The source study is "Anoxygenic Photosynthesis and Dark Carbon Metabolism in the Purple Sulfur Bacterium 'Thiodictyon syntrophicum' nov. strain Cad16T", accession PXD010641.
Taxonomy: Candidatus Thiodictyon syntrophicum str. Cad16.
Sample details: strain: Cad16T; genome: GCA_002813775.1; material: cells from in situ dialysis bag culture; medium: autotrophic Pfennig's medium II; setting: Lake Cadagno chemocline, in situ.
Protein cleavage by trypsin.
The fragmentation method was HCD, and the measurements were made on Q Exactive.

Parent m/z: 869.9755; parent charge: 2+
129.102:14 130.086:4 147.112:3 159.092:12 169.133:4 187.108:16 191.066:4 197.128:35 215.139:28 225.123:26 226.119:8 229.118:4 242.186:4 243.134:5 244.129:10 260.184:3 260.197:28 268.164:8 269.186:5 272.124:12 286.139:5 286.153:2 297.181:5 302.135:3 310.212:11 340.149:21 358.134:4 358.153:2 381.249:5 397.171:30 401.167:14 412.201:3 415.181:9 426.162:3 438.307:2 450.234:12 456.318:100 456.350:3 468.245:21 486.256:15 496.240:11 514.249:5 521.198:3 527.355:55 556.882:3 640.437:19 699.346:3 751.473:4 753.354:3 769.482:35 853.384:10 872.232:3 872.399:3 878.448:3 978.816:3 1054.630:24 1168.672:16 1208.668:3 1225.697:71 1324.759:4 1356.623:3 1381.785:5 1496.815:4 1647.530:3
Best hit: ELDGVGNWVEIAPVLK
Match confidence: confident
Elemental formula: C80H127N19O24; Calculated mass: 1737.9301 Da; Error: +3.6 ppm; Bonds covered: 12 of 15; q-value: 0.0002; Precursor neutral mass: 1737.936 Da; Order taken from the database: E1-L2, W8-V9, P13-V14
Matched peaks:
- y4, 456.318
- y11, 1225.697
- y5, 527.355
- y7, 769.482
- internal PV, 197.128
- b4-18, 397.171
- a2, 215.139
- y2, 260.197
- b2-18, 225.123
- y9, 1054.630
- b3-18, 340.149
- y6, 640.437
- y10, 1168.672
- a5, 486.256
- y1-18, 129.102
- W immonium, 159.092
- internal DGV, 272.124
- internal PVL, 310.212
- b5-18, 496.240
- b8-18, 853.384
- b4, 415.181
- internal APV, 268.164
- b2, 243.134
- internal LDG, 286.139
- b5, 514.249
- y13, 1381.785
- internal IAPV, 381.249
- y7-18, 751.473
- internal PV-28, 169.133
- y14, 1496.815
- y12, 1324.759
- y2-18, 242.186
- y1-17, 130.086
- internal LD, 229.118
- y1, 147.112
- y11-17, 1208.668
- internal WV, 286.153
- y4-18, 438.307
- internal GNW, 358.153